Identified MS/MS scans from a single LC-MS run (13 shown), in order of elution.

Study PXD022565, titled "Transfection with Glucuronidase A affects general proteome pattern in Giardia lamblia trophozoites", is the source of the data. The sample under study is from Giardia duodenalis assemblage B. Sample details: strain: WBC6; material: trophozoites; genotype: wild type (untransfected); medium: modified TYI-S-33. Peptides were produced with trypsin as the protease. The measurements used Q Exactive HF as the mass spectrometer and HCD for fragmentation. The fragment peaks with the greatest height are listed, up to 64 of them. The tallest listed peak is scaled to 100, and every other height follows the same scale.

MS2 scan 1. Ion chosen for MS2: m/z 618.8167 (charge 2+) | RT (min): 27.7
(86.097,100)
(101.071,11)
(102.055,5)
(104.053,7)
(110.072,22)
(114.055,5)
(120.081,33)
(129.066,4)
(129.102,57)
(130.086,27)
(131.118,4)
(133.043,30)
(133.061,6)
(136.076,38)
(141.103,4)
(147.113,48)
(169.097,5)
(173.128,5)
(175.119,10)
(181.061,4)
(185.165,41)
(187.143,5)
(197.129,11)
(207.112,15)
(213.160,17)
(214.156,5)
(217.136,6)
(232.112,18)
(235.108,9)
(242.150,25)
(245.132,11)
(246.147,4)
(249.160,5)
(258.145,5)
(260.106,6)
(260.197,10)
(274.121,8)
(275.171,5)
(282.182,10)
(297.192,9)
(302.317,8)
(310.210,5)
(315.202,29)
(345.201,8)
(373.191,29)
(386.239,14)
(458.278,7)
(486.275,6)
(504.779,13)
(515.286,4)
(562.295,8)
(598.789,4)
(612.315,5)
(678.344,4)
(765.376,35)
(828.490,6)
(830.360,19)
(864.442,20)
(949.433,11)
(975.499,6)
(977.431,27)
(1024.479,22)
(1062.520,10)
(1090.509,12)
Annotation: 147.113 [y1 +K], 315.202 [y3 +PA], 386.239 [y4 +A], 515.286 [y5 +E], 258.145 [y5++], 678.344 [y6 +Y], 765.376 [y7 +S], 864.442 [y8 +V], 1024.479 [y9 +C(+57.02)], 213.160 [b2 +VL], 373.191 [b3 +C(+57.02)], 1090.509 [b10], 129.102 [y1-H2O], 130.086 [y1-NH3], 297.192 [y3-H2O], 185.165 [a2], 345.201 [a3], 141.103 [internal AP-CO], 169.097 [internal AP], 232.112 [internal C(+57.02)V-CO], 260.106 [internal C(+57.02)V], 274.121 [internal LC(+57.02)], 86.097 [L/I immonium], 102.055 [E immonium], 133.043 [C(cam) immonium], 136.076 [Y immonium]
Top hit: VLC(+57.02)VSYEAPAK, probability 99%
Formula: C55H89N13O17S
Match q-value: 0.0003
Precursor neutral mass: 1235.619 Da

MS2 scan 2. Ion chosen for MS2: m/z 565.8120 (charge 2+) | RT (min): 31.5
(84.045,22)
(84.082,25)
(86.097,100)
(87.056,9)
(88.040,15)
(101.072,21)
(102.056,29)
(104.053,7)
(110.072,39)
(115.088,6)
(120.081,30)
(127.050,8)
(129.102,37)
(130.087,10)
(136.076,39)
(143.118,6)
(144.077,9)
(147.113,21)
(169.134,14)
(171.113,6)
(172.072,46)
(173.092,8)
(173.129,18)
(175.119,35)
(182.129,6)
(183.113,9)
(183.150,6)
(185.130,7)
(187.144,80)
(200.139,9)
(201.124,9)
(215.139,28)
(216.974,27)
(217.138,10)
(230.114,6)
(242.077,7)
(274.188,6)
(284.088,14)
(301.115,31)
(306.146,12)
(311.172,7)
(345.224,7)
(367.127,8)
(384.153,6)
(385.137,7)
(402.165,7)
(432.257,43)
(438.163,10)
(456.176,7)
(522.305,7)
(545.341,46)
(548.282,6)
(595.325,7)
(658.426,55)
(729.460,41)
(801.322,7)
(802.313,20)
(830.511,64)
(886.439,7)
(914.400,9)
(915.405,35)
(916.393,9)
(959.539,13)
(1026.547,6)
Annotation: 175.119 [y1 +R], 274.188 [y2 +V], 345.224 [y3 +A], 432.257 [y4 +S], 545.341 [y5 +I], 658.426 [y6 +L], 729.460 [y7 +A], 830.511 [y8 +T], 172.072 [b2 +NG], 301.115 [b3 +E], 402.165 [b4 +T], 284.088 [b3-NH3], 384.153 [b4-H2O], 385.137 [b4-NH3], 456.176 [b5-NH3], 87.056 [a1], 144.077 [a2], 143.118 [internal AV-CO], 171.113 [internal AV], 173.092 [internal TA], 173.129 [internal IS-CO], 183.113 [internal IS-H2O], 185.130 [internal AL], 201.124 [internal IS], 84.045 [E-H2O immonium], 86.097 [L/I immonium], 102.056 [E immonium]
Top hit: NGETALISAVR, probability 99%
Formula: C47H83N15O17
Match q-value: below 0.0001
Protein: Protein 21.1 (QR46_0812, A0A132NYP3)
Precursor neutral mass: 1129.609 Da

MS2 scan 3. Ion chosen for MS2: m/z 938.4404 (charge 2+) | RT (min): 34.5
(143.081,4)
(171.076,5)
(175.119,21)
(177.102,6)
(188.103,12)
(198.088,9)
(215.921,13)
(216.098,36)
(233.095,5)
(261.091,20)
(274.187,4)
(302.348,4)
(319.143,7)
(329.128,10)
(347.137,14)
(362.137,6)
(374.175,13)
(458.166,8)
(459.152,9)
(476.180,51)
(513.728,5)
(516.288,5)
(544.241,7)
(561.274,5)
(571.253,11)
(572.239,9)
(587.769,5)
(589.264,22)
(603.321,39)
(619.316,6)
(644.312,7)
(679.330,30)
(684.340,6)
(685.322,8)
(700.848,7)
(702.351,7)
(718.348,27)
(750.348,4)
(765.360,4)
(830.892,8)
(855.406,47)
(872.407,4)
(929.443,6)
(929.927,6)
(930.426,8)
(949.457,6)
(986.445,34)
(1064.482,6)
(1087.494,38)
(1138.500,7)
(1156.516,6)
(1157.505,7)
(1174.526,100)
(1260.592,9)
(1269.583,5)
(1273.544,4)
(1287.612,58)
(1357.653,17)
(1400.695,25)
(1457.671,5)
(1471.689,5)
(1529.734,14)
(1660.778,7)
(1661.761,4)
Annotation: 175.119 [y1 +R], 274.187 [y2 +V], 516.288 [y4 +NQ], 603.321 [y5 +S], 718.348 [y6 +D], 855.406 [y7 +H], 986.445 [y8 +M], 1087.494 [y9 +T], 1174.526 [y10 +S], 587.769 [y10++], 1287.612 [y11 +L], 644.312 [y11++], 1400.695 [y12 +L], 700.848 [y12++], 1529.734 [y13 +E], 1660.778 [y14 +M], 830.892 [y14++], 216.098 [b2 +NT], 347.137 [b3 +M], 476.180 [b4 +E], 589.264 [b5 +L], 702.351 [b6 +L], 1273.544 [b11], 1156.516 [y10-H2O], 1157.505 [y10-NH3], 198.088 [b2-H2O], 329.128 [b3-H2O], 458.166 [b4-H2O], 459.152 [b4-NH3], 571.253 [b5-H2O], 572.239 [b5-NH3], 684.340 [b6-H2O], 685.322 [b6-NH3], 188.103 [a2], 319.143 [a3], 561.274 [a5], 929.927 [precursor-NH3++], 233.095 [internal TM], 261.091 [internal ME], 362.137 [internal TME], 374.175 [internal MEL], 930.426 [precursor-NH3++ iso1]
Top hit: NTMELLSTMHDSNQVR, probability 99%
Formula: C75H126N24O28S2
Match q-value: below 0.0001
Precursor neutral mass: 1874.866 Da

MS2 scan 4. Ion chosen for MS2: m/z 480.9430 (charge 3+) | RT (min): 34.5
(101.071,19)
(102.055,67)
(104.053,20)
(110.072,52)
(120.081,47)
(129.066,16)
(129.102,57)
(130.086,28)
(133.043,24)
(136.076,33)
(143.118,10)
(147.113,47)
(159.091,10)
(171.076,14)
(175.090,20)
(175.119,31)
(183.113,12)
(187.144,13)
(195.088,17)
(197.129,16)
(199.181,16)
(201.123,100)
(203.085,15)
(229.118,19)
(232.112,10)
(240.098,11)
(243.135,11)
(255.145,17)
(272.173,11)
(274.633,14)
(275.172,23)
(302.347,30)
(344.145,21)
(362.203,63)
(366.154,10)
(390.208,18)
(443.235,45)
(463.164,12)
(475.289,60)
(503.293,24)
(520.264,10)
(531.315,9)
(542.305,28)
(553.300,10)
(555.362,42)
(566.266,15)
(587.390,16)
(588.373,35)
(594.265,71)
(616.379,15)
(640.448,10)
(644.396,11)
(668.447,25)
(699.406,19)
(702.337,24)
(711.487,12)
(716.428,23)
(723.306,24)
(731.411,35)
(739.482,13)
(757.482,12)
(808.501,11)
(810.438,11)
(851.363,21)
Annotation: 175.119 [y1 +R], 272.173 [y2 +P], 443.235 [y4 +GN], 542.305 [y5 +V], 702.337 [y6 +C(+57.02)], 555.362 [b5], 668.447 [b6 +L], 739.482 [b7 +A], 255.145 [y2-NH3], 640.448 [a6], 711.487 [a7], 133.043 [C(cam) immonium]
Top hit: RLTIALAC(+57.02)VGNPR, probability 90%
Formula: C61H109N21O17S
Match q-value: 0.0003
Precursor neutral mass: 1439.807 Da
Probably co-isolated: HGNGDLEQILSGAK/3 at m/z 480.25, with 147.113 [y1], 195.088 [b2], 275.172 [y3], 362.203 [y4], 366.154 [b4], 475.289 [y5], 588.373 [y6], 594.265 [b6], 716.428 [y7], 723.306 [b7], 851.363 [b8]

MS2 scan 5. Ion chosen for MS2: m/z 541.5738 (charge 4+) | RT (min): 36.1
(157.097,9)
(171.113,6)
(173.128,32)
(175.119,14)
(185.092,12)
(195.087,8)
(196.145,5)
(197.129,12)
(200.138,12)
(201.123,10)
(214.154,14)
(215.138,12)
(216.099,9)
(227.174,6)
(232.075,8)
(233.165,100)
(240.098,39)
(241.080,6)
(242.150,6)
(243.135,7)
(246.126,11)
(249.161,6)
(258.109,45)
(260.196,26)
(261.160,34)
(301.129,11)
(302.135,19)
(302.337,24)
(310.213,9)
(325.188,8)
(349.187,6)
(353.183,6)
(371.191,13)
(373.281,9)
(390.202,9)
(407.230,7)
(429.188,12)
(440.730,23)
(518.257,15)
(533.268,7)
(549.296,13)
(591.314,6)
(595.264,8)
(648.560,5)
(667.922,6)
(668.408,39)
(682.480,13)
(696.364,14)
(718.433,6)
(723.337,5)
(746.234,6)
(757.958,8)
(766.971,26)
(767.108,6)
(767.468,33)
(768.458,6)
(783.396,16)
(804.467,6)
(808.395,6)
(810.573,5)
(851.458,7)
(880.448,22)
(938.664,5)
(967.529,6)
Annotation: 260.196 [y2 +LK], 373.281 [y3 +I], 682.480 [y6 +PVI], 810.573 [y7 +K], 938.664 [y8 +K], 667.922 [y11++ +C(+57.02)VH], 718.433 [y12++ +T], 766.971 [y13++ +P], 261.160 [b2 +FL], 390.202 [b3 +E], 518.257 [b4 +Q], 757.958 [y13-H2O++], 233.165 [a2], 310.213 [internal PVI], 353.183 [internal LEQ-H2O], 371.191 [internal LEQ], 595.264 [internal PTC(+57.02)VH], 767.468 [y13++ iso1]
Top hit: FLEQIPTC(+57.02)VHKKPVIILK, probability 99%
Formula: C102H171N25O24S
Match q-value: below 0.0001
Protein: Acyl-CoA synthetase (NDP forming) (QR46_0154, A0A132P0I2)
Precursor neutral mass: 2162.266 Da

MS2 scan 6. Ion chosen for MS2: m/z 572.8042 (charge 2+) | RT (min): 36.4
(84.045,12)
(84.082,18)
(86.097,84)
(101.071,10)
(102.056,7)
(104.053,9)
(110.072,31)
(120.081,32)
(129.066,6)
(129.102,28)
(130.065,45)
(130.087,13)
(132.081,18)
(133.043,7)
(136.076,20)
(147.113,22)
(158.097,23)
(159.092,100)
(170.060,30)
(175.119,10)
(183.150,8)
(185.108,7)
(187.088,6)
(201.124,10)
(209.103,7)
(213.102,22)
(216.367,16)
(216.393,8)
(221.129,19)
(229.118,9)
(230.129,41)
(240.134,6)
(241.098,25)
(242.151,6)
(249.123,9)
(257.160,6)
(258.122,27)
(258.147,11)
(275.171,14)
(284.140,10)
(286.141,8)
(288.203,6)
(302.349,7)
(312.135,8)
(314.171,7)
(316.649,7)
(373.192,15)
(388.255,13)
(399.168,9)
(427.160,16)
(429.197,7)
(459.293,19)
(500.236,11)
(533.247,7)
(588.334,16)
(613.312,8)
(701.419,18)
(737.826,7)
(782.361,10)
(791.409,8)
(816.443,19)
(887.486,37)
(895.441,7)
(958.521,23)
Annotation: 147.113 [y1 +K], 275.171 [y2 +Q], 388.255 [y3 +L], 459.293 [y4 +A], 588.334 [y5 +E], 701.419 [y6 +L], 816.443 [y7 +D], 887.486 [y8 +A], 958.521 [y9 +A], 258.122 [b2 +WA], 129.102 [y1-H2O], 130.087 [y1-NH3], 257.160 [y2-H2O], 258.147 [y2-NH3], 230.129 [a2], 201.124 [internal DL-CO], 229.118 [internal DL], 242.151 [internal LQ], 314.171 [internal LEA], 429.197 [internal ADLE], 84.045 [E-H2O immonium], 84.082 [K-NH3 immonium], 86.097 [L/I immonium], 101.071 [Q immonium], 102.056 [E immonium], 159.092 [W immonium]
Top hit: WAADLEALQK, probability 99%
Formula: C52H81N13O16
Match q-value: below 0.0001
Protein: UVR domain-containing protein (QR46_4358, A0A132NNK1)
Precursor neutral mass: 1143.594 Da

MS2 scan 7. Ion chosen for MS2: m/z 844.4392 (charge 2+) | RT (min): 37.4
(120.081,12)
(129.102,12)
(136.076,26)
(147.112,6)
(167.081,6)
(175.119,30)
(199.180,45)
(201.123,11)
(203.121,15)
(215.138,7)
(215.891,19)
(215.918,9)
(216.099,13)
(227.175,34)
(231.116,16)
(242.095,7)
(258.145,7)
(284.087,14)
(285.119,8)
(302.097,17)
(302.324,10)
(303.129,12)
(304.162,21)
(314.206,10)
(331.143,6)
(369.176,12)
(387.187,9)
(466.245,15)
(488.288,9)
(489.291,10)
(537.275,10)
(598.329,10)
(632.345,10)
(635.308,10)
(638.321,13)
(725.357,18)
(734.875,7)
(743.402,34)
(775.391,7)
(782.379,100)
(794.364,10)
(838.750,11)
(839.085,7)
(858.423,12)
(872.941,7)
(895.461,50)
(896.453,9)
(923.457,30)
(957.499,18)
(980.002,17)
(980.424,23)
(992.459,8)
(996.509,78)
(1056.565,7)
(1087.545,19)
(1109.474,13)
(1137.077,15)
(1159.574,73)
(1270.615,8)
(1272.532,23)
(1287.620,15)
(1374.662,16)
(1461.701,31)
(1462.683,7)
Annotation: 175.119 [y1 +R], 466.245 [y4 +GSF], 537.275 [y5 +A], 638.321 [y6 +T], 725.357 [y7 +S], 782.379 [y8 +G], 895.461 [y9 +L], 996.509 [y10 +T], 1159.574 [y11 +Y], 1287.620 [y12 +Q], 1374.662 [y13 +S], 1461.701 [y14 +S], 227.175 [b2 +LL], 314.206 [b3 +S], 1270.615 [y12-NH3], 635.308 [y12-H2O++], 775.391 [b7-H2O], 199.180 [a2], 201.123 [internal LS], 215.138 [internal TL], 216.099 [internal SQ], 258.145 [internal LGS], 285.119 [internal SSQ-H2O], 303.129 [internal SSQ], 120.081 [F immonium], 136.076 [Y immonium]
Top hit: LLSSQYTLGSTAGSFR, probability 99%
Formula: C74H118N20O25
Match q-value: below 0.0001
Precursor neutral mass: 1686.864 Da

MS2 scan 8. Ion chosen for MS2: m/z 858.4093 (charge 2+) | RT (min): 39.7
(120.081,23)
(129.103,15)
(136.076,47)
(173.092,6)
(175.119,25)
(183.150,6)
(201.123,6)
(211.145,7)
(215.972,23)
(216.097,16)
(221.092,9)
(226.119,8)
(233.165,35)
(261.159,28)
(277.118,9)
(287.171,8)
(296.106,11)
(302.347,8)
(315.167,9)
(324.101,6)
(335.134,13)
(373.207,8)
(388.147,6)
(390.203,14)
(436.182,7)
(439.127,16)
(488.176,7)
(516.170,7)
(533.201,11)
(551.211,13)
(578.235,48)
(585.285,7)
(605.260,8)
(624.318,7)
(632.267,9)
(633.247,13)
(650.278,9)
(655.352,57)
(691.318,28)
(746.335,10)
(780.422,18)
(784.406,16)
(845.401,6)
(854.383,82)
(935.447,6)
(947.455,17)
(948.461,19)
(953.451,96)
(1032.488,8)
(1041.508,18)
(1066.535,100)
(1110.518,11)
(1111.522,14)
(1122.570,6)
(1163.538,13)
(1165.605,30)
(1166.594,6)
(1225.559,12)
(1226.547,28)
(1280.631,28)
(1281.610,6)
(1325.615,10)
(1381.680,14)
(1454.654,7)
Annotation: 175.119 [y1 +R], 578.235 [y5], 691.318 [y6 +I], 854.383 [y7 +Y], 953.451 [y8 +V], 1066.535 [y9 +I], 1165.605 [y10 +V], 1280.631 [y11 +D], 1381.680 [y12 +T], 221.092 [b2 +YG], 335.134 [b3 +N], 436.182 [b4 +T], 551.211 [b5 +D], 650.278 [b6 +V], 935.447 [y8-H2O], 533.201 [b5-H2O], 632.267 [b6-H2O], 633.247 [b6-NH3], 746.335 [b7-NH3], 845.401 [b8-NH3], 216.097 [internal NT], 388.147 [internal GNTD], 136.076 [Y immonium]
Top hit: YGNTDVIVYIGC(+57.02)GER, probability 99%
Formula: C74H114N20O25S
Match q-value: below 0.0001
Protein: H(+)-transporting two-sector ATPase (QR46_3906, A0A132NQY7)
Precursor neutral mass: 1714.804 Da

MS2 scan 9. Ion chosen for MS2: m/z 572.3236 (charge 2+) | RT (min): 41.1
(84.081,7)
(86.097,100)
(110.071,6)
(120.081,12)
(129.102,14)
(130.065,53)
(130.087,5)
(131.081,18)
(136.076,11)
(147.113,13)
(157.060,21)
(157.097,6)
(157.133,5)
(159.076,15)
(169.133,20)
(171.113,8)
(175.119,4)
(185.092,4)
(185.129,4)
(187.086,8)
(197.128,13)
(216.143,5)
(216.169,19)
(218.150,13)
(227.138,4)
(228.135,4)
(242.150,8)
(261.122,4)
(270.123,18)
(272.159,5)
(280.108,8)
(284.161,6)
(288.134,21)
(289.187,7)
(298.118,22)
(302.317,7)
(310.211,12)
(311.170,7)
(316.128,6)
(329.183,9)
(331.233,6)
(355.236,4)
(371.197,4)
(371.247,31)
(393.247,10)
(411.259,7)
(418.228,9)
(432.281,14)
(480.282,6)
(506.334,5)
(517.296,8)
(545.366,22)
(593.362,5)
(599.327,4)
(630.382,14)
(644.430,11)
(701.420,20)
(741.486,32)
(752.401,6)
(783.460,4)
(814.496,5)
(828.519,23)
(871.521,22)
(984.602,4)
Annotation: 147.113 [y1 +K], 218.150 [y2 +A], 331.233 [y3 +I], 432.281 [y4 +T], 545.366 [y5 +L], 644.430 [y6 +V], 741.486 [y7 +P], 371.247 [y7++], 828.519 [y8 +S], 316.128 [b2 +EW], 129.102 [y1-H2O], 130.087 [y1-NH3], 298.118 [b2-H2O], 288.134 [a2], 284.161 [internal SPV], 310.211 [internal PVL], 411.259 [internal PVLT], 84.081 [K-NH3 immonium], 86.097 [L/I immonium]
Top hit: EWSPVLTIAK, probability 99%
Formula: C54H86N12O15
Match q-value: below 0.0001
Protein: Ubiquitin-conjugating enzyme E2-17 kDa 3 (QR46_4459, A0A132NNN5)
Precursor neutral mass: 1142.633 Da
Probably co-isolated: SAIGLAIVEAAK/2 at m/z 571.84, with 159.076 [b2], 272.159 [b3], 289.187 [y3], 329.183 [b4], 418.228 [y4], 517.296 [y5], 630.382 [y6], 701.420 [y7], 871.521 [y9], 984.602 [y10]

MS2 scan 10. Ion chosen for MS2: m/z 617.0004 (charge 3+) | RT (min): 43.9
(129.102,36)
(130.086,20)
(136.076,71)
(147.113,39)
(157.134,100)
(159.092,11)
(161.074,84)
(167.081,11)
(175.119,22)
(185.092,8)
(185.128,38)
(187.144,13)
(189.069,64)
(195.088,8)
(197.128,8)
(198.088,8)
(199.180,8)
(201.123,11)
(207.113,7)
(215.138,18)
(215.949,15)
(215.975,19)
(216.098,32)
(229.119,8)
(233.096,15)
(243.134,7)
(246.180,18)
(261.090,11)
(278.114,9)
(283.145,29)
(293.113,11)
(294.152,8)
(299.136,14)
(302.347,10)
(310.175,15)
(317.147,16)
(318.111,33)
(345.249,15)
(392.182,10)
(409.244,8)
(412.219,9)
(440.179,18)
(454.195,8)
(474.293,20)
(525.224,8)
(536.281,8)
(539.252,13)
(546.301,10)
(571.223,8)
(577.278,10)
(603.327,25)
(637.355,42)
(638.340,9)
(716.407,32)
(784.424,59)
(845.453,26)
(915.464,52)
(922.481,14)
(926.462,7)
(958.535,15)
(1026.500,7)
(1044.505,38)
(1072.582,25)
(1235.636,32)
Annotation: 147.113 [y1 +K], 310.175 [y2 +Y], 409.244 [y3 +V], 546.301 [y4 +H], 603.327 [y5 +G], 716.407 [y6 +L], 845.453 [y7 +E], 958.535 [y8 +L], 1072.582 [y9 +N], 1235.636 [y10 +Y], 185.128 [b2 +AL], 129.102 [y1-H2O], 130.086 [y1-NH3], 157.134 [a2], 299.136 [internal TNT-H2O], 317.147 [internal TNT], 136.076 [Y immonium]
Top hit: ALTNTLYNLELGHVYK, probability 99%
Formula: C85H133N21O25
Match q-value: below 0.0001
Protein: Alpha-1,4 glucan phosphorylase (QR46_4370, A0A132NNJ3)
Precursor neutral mass: 1847.979 Da

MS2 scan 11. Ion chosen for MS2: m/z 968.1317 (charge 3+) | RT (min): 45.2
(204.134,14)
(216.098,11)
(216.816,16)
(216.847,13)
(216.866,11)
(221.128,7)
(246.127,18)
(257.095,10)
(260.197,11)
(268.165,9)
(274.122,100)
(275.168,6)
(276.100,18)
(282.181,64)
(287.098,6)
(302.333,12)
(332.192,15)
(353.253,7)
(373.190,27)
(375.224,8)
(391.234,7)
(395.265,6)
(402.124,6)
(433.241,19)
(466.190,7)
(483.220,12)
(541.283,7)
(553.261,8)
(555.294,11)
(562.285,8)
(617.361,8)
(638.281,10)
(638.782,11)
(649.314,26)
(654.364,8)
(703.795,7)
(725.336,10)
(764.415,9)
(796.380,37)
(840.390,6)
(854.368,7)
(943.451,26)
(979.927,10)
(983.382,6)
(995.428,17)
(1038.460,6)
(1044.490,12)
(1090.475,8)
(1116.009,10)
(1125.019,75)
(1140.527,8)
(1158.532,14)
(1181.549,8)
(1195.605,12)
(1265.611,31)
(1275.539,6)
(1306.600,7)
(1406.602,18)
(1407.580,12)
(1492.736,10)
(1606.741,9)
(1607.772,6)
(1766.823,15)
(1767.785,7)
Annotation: 260.197 [y2 +IK], 375.224 [y3 +D], 617.361 [y5 +NK], 1195.605 [y10], 1492.736 [y13 +PEA], 1766.823 [y16 +C(+57.02)GG], 1125.019 [y21++], 1181.549 [y22++ +I], 1265.611 [y24++ +PA], 274.122 [b2 +IC(+57.02)], 373.190 [b3 +V], 541.283 [b5 +PA], 654.364 [b6 +I], 1116.009 [y21-H2O++], 246.127 [a2], 268.165 [internal VPA], 282.181 [internal PAI], 287.098 [internal GDN], 483.220 [internal PGDNV]
Top hit: IC(+57.02)VPAIPGDNVC(+57.02)GGPEAGTC(+57.02)LFNKDIK, probability 90%
Formula: C124H200N34O40S3
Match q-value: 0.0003
Precursor neutral mass: 2901.373 Da

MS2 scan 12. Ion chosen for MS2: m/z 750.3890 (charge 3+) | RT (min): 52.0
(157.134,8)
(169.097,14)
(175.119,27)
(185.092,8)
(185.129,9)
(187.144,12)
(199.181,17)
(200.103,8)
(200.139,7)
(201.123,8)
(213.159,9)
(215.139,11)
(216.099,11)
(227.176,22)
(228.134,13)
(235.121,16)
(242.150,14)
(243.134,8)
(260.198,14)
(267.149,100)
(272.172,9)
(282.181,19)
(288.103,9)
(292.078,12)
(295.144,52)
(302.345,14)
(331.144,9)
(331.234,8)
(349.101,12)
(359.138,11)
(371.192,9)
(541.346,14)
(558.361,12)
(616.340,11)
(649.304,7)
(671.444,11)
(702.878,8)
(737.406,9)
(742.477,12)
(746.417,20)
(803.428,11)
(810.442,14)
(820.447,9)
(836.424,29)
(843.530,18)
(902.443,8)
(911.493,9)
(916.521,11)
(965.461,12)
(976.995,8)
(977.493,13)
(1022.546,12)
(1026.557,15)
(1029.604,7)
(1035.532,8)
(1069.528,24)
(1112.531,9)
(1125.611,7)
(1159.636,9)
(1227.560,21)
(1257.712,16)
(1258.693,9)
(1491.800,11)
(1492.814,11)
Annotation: 175.119 [y1 +R], 616.340 [y5], 836.424 [y7 +GY], 965.461 [y8 +E], 1112.531 [y9 +F], 1227.560 [y10 +D], 227.176 [b2 +LL], 810.442 [b8], 199.181 [a2]
Top hit: LLAPSEAQLVDFEGYNVIDR, probability 90%
Formula: C101H157N25O33
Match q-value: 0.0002
Precursor neutral mass: 2248.145 Da

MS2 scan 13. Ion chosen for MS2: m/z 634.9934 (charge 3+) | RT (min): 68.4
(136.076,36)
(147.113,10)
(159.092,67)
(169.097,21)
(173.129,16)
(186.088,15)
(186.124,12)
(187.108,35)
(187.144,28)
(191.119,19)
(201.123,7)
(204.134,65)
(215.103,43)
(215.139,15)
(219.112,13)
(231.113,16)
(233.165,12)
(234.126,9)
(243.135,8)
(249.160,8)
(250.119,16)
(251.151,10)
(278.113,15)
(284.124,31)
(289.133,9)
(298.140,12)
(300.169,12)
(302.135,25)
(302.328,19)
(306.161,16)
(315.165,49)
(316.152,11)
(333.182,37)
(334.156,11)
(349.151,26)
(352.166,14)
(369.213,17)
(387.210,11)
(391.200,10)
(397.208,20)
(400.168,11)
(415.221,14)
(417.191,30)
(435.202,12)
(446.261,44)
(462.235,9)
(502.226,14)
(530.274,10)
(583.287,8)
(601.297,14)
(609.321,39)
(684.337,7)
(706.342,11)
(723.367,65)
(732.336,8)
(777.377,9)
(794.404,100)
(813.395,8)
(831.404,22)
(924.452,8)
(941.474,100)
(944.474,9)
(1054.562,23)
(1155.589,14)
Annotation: 147.113 [y1 +K], 204.134 [y2 +G], 446.261 [y4 +LE], 609.321 [y5 +Y], 723.367 [y6 +N], 794.404 [y7 +A], 941.474 [y8 +F], 1054.562 [y9 +L], 215.103 [b2 +VD], 302.135 [b3 +S], 415.221 [b4 +I], 601.297 [b5 +W], 186.124 [y2-H2O], 315.165 [y3-H2O], 316.152 [y3-NH3], 706.342 [y6-NH3], 777.377 [y7-NH3], 924.452 [y8-NH3], 462.235 [y8-H2O++], 284.124 [b3-H2O], 397.208 [b4-H2O], 583.287 [b5-H2O], 831.404 [b7-H2O], 187.108 [a2], 173.129 [internal SI-CO], 186.088 [internal AN], 187.144 [internal TL-CO], 191.119 [internal FA-CO], 201.123 [internal SI], 215.139 [internal TL], 219.112 [internal FA], 243.135 [internal LE], 250.119 [internal NY-CO], 278.113 [internal NY], 300.169 [internal IW], 306.161 [internal WF-CO], 334.156 [internal WF], 349.151 [internal ANY], 391.200 [internal NYL], 417.191 [internal WFT-H2O], 435.202 [internal WFT], 502.226 [internal DSIW], 136.076 [Y immonium], 159.092 [W immonium]
Top hit: VDSIWFTLFANYLEGK, probability 99%
Formula: C92H131N19O25
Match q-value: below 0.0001
Precursor neutral mass: 1901.958 Da